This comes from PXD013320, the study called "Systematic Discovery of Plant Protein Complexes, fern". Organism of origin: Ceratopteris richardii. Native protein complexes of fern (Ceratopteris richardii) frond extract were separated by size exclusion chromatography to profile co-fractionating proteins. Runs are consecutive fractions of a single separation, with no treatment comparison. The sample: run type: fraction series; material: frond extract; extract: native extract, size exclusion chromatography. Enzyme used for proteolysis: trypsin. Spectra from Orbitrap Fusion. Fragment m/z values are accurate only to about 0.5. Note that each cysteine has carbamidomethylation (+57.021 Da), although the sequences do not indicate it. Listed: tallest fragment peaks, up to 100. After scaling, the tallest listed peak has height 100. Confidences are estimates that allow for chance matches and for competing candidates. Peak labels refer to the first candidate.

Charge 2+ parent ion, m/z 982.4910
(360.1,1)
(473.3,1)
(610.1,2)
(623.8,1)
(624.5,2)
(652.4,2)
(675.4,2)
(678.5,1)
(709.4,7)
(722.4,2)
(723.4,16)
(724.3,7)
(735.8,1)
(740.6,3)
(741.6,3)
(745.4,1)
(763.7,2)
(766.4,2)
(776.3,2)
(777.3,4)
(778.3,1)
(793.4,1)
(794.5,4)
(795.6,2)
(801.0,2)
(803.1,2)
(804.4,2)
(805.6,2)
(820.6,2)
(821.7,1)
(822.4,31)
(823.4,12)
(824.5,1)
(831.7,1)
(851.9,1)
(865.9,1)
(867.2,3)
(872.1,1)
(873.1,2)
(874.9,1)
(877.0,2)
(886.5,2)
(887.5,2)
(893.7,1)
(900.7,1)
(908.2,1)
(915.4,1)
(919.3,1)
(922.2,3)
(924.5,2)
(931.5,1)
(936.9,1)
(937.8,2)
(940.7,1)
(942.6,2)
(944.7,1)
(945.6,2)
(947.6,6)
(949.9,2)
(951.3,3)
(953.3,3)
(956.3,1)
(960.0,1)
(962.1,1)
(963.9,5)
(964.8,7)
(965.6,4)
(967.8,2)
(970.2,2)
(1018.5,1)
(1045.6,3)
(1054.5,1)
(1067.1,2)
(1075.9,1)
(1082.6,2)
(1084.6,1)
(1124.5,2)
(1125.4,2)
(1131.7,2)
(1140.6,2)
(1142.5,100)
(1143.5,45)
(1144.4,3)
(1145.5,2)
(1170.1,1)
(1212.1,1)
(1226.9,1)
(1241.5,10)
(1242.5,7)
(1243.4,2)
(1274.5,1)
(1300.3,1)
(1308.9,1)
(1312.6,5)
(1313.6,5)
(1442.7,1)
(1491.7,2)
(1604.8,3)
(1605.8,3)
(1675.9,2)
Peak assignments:
y9: 1045.6
y10 +P: 1142.5
y11 +V: 1241.5
y12 +A: 1312.6
b6: 723.4
b7 +V: 822.4
b15: 1675.9
b7-H2O: 804.4
a7: 794.5
b6 13C: 724.3
b7 13C: 823.4
y10 13C: 1143.5
y11 13C: 1242.5
y12 13C: 1313.6
Candidates:
1) LVFYEAVPDEQEALANR (confidence 99%)
Formula: C88H134N22O29
Mass error: -0.6 ppm
Explained intensity: 60%
Order not shown by the fragments: L1-E5, D9-A15, N16-R17